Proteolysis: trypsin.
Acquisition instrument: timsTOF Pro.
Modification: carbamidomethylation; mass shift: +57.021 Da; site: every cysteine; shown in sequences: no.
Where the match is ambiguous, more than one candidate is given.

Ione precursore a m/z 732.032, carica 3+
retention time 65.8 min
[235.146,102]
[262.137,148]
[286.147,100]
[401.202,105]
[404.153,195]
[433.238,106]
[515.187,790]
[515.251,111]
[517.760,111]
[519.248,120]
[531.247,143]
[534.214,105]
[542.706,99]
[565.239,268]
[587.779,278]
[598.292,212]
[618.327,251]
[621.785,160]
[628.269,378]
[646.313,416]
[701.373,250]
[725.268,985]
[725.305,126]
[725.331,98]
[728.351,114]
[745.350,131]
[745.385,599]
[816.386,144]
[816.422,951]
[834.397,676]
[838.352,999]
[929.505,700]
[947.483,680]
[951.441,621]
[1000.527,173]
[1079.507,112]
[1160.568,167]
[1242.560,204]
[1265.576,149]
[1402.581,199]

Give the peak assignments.
262.137 = y2; 401.202 = int. ASEI; 433.238 = b4; 515.251 = y5-NH3; 618.327 = b7; 646.313 = y6; 728.351 = y7-NH3; 745.385 = y7; 816.386 = b9-H2O; 816.422 = y8; 834.397 = b9; 929.505 = y9; 947.483 = b10; 1000.527 = y10; 1160.568 = y11; 1265.576 = b13

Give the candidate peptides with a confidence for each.
IVYGGGASEISCALAVNQAADK
Confidence in the match: 0.99

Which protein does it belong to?
T-complex protein 1 subunit epsilon (EOD39_14371, A0A444UG24, Acipenser ruthenus), residues 418 to 439 (shared; other genes: 10).

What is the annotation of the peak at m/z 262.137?
Peak m/z 262.137 -> y2: the last 2 residues (DK), charge 1+.